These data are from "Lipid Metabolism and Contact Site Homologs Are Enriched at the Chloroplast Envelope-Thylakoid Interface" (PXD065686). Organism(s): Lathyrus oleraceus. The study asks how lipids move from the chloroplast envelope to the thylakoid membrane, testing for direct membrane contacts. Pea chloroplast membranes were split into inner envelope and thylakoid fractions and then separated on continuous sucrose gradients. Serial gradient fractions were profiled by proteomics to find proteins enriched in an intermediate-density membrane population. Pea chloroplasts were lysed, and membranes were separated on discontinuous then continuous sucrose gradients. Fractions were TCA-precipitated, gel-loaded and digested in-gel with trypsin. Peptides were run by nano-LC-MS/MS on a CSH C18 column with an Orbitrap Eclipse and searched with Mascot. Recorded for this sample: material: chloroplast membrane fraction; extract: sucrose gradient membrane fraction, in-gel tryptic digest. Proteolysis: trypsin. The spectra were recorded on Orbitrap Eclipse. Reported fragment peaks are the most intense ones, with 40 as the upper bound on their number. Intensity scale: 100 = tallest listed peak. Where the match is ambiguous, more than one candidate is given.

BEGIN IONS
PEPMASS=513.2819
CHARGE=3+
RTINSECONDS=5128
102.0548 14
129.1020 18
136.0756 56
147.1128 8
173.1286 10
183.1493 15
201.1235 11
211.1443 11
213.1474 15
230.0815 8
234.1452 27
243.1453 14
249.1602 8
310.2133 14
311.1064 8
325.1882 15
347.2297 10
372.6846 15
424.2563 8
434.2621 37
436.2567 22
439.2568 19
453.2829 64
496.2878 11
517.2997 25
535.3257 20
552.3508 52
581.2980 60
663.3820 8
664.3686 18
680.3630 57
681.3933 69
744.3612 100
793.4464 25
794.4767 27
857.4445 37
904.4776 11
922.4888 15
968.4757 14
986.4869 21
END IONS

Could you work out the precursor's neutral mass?
It is 1536.824 Da, since (m/z − 1.00728) × 3 gives that value.

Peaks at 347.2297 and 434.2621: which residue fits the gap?
The gap amounts to 87.0324; the matching residue is serine (S) at residue mass 87.0320.

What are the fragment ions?
y1 +K 147.1128
y2 +S 234.1452
y3 +L 347.2297
y4 +S 434.2621
y5 +M[Oxidation] 581.2980
y6 +Y 744.3612
y6^2 372.6846
y7 +L 857.4445
y8 +E 986.4869
b2 +KN 243.1453
b4 +PI 453.2829
b5 +V 552.3508
b6 +E 681.3933
b7 +L 794.4767
y1-H2O 129.1020
y5-CH4SO 517.2997
y6-CH4SO 680.3630
y7-CH4SO 793.4464
y8-CH4SO 922.4888
y8-H2O 968.4757
b4-NH3 436.2567
b5-NH3 535.3257
b6-H2O 663.3820
b6-NH3 664.3686
internal-SL-CO 173.1286
internal-PI-CO 183.1493
internal-SL 201.1235
internal-PI 211.1443
internal-PIV 310.2133
internal-YM[Oxidation] 311.1064
internal-NPI 325.1882
internal-NPIV 424.2563
internal-PIVE 439.2568
imm. E 102.0548
imm. Y 136.0756

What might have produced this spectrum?
KNPIVELYM[Oxidation]SLSK 0.99

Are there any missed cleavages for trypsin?
1; cleavage was missed after K1.

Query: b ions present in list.
b2, b4, b5, b6 and b7.